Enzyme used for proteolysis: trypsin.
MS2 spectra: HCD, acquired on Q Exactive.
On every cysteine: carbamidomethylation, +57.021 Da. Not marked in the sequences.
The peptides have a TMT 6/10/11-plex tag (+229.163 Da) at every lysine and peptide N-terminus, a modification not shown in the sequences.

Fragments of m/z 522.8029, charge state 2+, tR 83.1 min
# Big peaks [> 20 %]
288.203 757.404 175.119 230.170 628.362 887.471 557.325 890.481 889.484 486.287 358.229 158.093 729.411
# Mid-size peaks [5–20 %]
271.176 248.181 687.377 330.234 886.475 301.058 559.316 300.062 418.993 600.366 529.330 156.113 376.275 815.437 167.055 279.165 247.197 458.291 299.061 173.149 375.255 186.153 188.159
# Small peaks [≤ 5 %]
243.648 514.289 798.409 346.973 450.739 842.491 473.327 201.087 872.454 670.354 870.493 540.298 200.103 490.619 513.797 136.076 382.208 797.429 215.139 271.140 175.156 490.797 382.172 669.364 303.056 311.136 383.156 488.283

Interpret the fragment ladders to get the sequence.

Precursor neutral mass is 1043.591 Da (m/z 522.8029, charge state 2+).

From a start of water plus a proton (19.018), the y ions read from the C-terminal end:
y1 175.119: +156.101 = R
y2 288.203: +113.084 = L/I
y4 488.283: +200.080 = a gap that fits A + E (order open)
y5 559.316: +71.033 = A
y6 687.377: +128.061 = Q
Gap from the last y ion to MH+: 357.22 = Q with the terminal +229.16

Series: b; read from: N-terminus; start: a proton (1.007):
b1 358.229: +357.222 = Q with the terminal +229.16
b2 486.287: +128.058 = Q
b3 557.325: +71.038 = A
b4 628.362: +71.037 = A
b5 757.404: +129.042 = E
b6 870.493: +113.089 = L/I
MH+ less water exceeds the last b ion by 156.09, corresponding to R

The sequence assigned to this spectrum is QQAAELR, and its computed mass is 1043.593 Da. Note that the steps do not separate L from I.

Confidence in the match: 99%
Assignments: y1-NH3 (158.093); y1 (175.119); internal-QA (200.103); internal-AE (201.087); whole tag (230.170); internal-QAA (271.140); y2-NH3 (271.176); y2 (288.203); a1 (330.234); b1 (358.229); a2 (458.291); b2 (486.287); y4 (488.283); parent-H2O++ (513.797); parent-NH3++ (514.289); a3 (529.330); b3-NH3 (540.298); b3 (557.325); y5 (559.316); a4 (600.366); b4 (628.362); y6-H2O (669.364); y6-NH3 (670.354); y6 (687.377); a5 (729.411); b5 (757.404); a6 (842.491); b6 (870.493)